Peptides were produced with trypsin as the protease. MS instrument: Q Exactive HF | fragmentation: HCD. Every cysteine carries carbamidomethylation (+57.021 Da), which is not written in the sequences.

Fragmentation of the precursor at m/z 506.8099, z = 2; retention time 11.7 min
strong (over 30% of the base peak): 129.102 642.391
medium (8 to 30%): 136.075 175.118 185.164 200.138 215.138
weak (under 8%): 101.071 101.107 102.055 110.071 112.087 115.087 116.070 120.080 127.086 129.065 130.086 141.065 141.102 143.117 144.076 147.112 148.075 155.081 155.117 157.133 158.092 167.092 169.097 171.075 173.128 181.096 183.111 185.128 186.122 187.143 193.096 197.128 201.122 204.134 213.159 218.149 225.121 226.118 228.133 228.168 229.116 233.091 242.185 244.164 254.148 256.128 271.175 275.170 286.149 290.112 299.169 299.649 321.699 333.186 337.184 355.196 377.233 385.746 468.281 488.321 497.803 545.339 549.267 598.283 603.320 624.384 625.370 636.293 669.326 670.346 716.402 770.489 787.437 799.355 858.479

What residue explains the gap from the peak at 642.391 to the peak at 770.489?
They sit 128.098 apart, and that matches lysine (K) (residue mass 128.095).

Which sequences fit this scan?
1. ELKPGTVLR (confidence 0.98)

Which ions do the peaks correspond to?
101.107 is imm K; 102.055 is a1; 112.087 is imm R-NH3; 158.092 is y1-NH3; 175.118 is y1; 215.138 is a2; 225.121 is b2-H2O; 254.148 is b5-H2O²⁺; 256.128 is internal-PGT; 271.175 is y2-NH3; 321.699 is y6²⁺; 355.196 is internal-PGTV; 377.233 is y7-NH3²⁺; 385.746 is y7²⁺; 468.281 is b4; 488.321 is y4; 497.803 is precursor-H2O²⁺; 545.339 is y5; 624.384 is y6-H2O; 625.370 is y6-NH3; 642.391 is y6; 770.489 is y7

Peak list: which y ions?
y1, y4, y5, y6 and y7.

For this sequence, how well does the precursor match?
The theoretical value, m/z 506.8111, yields a relative error of -2.4 ppm.

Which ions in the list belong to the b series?
b4.

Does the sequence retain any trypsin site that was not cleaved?
No site was missed.